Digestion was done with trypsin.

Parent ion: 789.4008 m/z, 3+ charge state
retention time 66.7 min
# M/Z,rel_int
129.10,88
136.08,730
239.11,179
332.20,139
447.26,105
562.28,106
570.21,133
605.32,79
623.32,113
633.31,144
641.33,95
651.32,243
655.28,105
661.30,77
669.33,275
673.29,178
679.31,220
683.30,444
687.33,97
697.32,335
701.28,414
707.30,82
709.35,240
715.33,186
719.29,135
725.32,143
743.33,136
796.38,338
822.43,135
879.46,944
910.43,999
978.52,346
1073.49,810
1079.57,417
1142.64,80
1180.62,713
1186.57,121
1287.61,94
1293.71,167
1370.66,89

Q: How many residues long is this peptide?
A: Its length is 21 residues.

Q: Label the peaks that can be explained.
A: y5 at 562.28, y6 at 709.35, y7 at 822.43, y8 at 879.46, y9 at 978.52, y10 at 1079.57, y11 at 1180.62, y12 at 1293.71, b2 at 239.11, b5 at 570.21, b6 at 683.30, b7 at 796.38, b8 at 910.43, b9 at 1073.49, b10 at 1186.57, y1-H2O at 129.10, b12-H2O at 1370.66, imm(Y) at 136.08

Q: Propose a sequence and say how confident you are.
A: {"THDTDILNYLTTVGLFDDGKK": "99%"}

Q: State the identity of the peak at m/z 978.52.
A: The ion observed at m/z 978.52 is y9. It represents the last 9 residues (VGLFDDGKK), charge 1+.